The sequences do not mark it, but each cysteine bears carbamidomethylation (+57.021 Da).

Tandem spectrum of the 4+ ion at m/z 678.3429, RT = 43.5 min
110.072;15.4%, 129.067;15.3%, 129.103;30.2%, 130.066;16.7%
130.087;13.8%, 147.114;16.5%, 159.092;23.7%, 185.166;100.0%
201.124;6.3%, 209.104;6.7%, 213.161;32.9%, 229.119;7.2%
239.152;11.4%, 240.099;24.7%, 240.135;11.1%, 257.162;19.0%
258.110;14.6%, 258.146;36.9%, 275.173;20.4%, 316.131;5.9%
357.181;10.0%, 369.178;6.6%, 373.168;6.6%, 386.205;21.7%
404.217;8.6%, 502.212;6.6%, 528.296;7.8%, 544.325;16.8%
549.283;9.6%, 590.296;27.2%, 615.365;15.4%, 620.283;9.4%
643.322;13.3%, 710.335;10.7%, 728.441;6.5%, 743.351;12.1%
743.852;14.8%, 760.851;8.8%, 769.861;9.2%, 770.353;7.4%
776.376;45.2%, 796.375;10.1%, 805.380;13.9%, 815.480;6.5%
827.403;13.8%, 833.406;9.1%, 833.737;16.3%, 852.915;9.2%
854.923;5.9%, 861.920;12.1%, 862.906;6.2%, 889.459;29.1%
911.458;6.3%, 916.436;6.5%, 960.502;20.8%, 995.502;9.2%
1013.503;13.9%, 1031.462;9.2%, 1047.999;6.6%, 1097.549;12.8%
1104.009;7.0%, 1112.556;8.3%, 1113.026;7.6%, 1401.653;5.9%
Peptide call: IVEQIN[+0.9840]RKQDWSDHAIWWEQK
Probability: 35%
Lower-ranked matches: IVEQ[+0.9840]INRKQDWSDHAIWWEQK [30%]; IVEQINRKQ[+0.9840]DWSDHAIWWEQK [30%]
Organism: Homo sapiens
Annotated peaks (first sequence):
| m/z | ion |
|---|---|
| 110.072 | imm. H |
| 129.103 | y1-18 |
| 130.087 | y1-17 |
| 147.114 | y1 |
| 159.092 | imm. W |
| 185.166 | a2 |
| 201.124 | internal-VE-28 |
| 209.104 | internal-HA |
| 213.161 | b2 |
| 229.119 | internal-VE |
| 240.099 | internal-EQ-18 |
| 257.162 | y2-18 |
| 258.110 | internal-EQ |
| 258.146 | y2-17 |
| 275.173 | y2 |
| 316.131 | internal-WE |
| 357.181 | internal-VEQ |
| 373.168 | internal-WW |
| 386.205 | y3-18 |
| 404.217 | y3 |
| 502.212 | internal-WWE |
| 549.283 | y8^2 |
| 590.296 | y4 |
| 743.351 | y11^2 |
| 743.852 | y11^2 13C |
| 776.376 | y5 |
| 833.406 | y19^3 |
| 833.737 | y19^3 13C |
| 889.459 | y6 |
| 911.458 | b15^2 |
| 960.502 | y7 |
| 1097.549 | y8 |

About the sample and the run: The specimen is from Homo sapiens. Enzyme used for proteolysis: trypsin. Fragmentation: HCD.